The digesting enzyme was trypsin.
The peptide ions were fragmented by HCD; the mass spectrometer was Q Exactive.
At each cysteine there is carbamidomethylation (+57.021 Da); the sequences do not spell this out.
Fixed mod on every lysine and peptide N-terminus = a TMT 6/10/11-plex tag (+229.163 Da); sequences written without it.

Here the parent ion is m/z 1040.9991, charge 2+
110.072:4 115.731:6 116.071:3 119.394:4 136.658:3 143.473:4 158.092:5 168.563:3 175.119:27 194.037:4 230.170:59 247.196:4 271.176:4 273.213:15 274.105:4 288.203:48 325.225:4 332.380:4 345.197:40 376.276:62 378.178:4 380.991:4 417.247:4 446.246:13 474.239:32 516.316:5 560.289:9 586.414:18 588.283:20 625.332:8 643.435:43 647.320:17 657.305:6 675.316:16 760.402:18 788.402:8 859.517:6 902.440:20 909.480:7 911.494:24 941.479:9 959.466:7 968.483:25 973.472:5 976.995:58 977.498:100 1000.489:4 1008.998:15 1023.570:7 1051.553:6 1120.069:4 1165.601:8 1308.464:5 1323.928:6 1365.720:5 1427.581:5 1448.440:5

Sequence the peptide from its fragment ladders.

Precursor at m/z 1040.9991 and 2+, hence neutral mass 2079.984 Da.

In the y series, reading runs from the C-terminus and begins at water plus a proton (19.018):
y1 175.119: +156.101 = R
y2 288.203: +113.084 = L/I
y3 417.247: +129.044 = E
y4 516.316: +99.069 = V
Gap from the last y ion to MH+: 1564.67 = a gap that this step does not resolve

Reading the b ions from the N-terminus, with a proton (1.007) as the start:
b1 345.197: +344.190 = D with the terminal +229.16
b2 474.239: +129.042 = E
b3 588.283: +114.044 = N
b4 675.316: +87.033 = S
b5 788.402: +113.086 = L/I
b6 902.440: +114.038 = N
b7 959.466: +57.026 = G

Joining the ladders at b 959.466 and y 516.316: 606.22 = a gap that this step does not resolve

Result: DENSLNG[gap 606.22]VELR, incomplete where a mass is shown. Each L may be isoleucine.

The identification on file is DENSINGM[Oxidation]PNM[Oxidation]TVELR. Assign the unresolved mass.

606.22: M[Oxidation]PNM[Oxidation]T, 606.214 by calculation
Calculated mass 2079.977 Da; observed 2079.984 Da.

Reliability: 0.99
Assignments: y1-NH3 at 158.09 | y1 at 175.12 | intact tag at 230.17 | y2-NH3 at 271.18 | y2 at 288.20 | b1 at 345.20 | y3 at 417.25 | a2 at 446.25 | b2 at 474.24 | y4 at 516.32 | a3 at 560.29 | b3 at 588.28 | a4 at 647.32 | b4-H2O at 657.31 | b4 at 675.32 | a5 at 760.40 | b5 at 788.40 | b6 at 902.44 | y8-CH4SO at 911.49 | b7 at 959.47 | precursor-CH4SO++ at 1009.00